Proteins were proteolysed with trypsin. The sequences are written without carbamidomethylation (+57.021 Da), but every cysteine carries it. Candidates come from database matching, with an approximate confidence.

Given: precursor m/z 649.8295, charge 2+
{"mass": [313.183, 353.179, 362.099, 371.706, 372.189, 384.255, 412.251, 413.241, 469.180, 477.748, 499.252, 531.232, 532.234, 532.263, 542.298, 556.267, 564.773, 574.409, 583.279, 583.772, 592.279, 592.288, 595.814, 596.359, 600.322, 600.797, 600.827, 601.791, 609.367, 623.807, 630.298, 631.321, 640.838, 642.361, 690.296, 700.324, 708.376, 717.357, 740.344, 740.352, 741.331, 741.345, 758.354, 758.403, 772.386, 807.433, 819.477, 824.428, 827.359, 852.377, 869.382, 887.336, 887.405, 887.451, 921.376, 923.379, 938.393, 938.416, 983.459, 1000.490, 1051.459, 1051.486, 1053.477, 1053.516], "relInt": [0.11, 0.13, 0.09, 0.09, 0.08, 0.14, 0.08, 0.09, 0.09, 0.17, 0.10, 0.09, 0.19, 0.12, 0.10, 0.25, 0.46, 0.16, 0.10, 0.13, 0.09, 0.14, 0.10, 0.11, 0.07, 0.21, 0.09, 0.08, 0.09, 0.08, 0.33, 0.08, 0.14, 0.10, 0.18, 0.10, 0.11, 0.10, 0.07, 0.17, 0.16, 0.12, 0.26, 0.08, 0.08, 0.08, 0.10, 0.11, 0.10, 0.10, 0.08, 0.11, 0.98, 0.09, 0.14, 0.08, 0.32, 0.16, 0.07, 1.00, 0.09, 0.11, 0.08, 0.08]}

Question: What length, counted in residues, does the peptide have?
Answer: 10 residues long.

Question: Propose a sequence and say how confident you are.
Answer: VAQLEQVY[+79.9663]IR
Confidence: 0.99

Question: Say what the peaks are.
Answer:
- 313.183: int. AQL
- 384.255: a4
- 412.251: b4
- 499.252: int. QLEQ
- 531.232: y3
- 556.267: y8-NH3++
- 564.773: y8++
- 600.827: precursor-H3PO4++
- 630.298: y4
- 741.331: y5-NH3
- 758.354: y5
- 869.382: y6-H2O
- 887.405: y6
- 983.459: y7-NH3
- 1000.490: y7

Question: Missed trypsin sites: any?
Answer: Missed cleavages: none.

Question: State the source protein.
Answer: Small nuclear ribonucleoprotein Sm D3 (SNRPD3, P62318), residues 55 to 64.

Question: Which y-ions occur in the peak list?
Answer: y3, y4, y5, y6, y7 and y8.